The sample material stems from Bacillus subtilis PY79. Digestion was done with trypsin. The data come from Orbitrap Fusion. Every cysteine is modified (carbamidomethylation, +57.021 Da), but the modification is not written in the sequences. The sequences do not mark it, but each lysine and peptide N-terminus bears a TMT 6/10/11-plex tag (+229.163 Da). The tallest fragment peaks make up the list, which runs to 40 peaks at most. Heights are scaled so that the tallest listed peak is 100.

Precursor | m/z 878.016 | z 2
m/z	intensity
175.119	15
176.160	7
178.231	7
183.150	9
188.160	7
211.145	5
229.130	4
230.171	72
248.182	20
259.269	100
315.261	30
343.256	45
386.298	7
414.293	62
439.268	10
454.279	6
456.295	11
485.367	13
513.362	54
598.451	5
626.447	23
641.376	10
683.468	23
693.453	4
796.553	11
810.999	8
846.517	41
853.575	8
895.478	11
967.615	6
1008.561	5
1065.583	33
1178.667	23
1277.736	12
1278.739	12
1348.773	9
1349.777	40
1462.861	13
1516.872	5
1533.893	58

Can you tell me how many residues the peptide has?
It has 15 residues.

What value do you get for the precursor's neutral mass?
By the relation M = (m/z − 1.00728) × 2, M is 1754.017 Da.

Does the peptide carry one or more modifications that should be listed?
Reportable modification: yes; oxidation on M9.

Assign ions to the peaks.
cleaved tag 230.171, b2 414.293, b3 513.362, b1 343.256, y11-CH4SO 1065.583, a1 315.261, b5 683.468, y12-CH4SO 1178.667, b4 626.447, y1 175.119, a3 485.367, y13-CH4SO isotope 1278.739, y13-CH4SO 1277.736, y9-CH4SO 895.478, y4 456.295, b6 796.553, y6 641.376, y4-NH3 439.268, y14-CH4SO 1348.773, b7 853.575, a2 386.298, b8 967.615, y10-CH4SO 1008.561, a4 598.451, y2-NH3 229.130

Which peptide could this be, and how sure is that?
{"IAVIGLGNM(ox)GQPIAR": "very likely, 90%"}

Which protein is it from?
Uncharacterized oxidoreductase YfjR (yfjR, O34969), residues 3 to 17.

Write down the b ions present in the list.
b1, b2, b3, b4, b5, b6, b7 and b8.